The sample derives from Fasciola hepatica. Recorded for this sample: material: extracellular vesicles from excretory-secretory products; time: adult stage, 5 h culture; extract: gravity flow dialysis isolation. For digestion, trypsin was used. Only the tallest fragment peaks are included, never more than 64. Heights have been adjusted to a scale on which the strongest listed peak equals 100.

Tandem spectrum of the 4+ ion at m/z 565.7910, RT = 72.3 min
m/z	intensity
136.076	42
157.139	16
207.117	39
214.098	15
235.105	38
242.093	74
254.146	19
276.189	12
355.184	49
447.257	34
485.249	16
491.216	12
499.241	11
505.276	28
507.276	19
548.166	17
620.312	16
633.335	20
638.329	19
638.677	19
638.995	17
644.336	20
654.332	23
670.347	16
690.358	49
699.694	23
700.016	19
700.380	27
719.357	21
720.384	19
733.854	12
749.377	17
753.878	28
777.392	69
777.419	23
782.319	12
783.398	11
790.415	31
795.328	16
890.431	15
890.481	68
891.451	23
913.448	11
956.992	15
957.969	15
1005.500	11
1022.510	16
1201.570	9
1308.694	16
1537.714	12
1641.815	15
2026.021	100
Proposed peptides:
* YALSALQHQDKNTAVDNMLK	0.99
Calculated monoisotopic mass: 2259.1318 Da; Mass error: +1.4 ppm; Backbone bonds with an ion: 10 of 19; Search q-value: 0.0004; Source protein: Vacuolar protein sorting-associated protein VTA1 (D915_008462, A0A4E0RIK4); Precursor neutral mass: 2259.135 Da
Fragment ions:
136.076 Y immonium
235.105 b2
505.276 y4
620.312 y5
638.329 y17³⁺
699.694 y19³⁺
790.415 y7
891.451 y8
913.448 y16²⁺
956.992 y17²⁺
1005.500 y9
1641.815 y14
2026.021 y18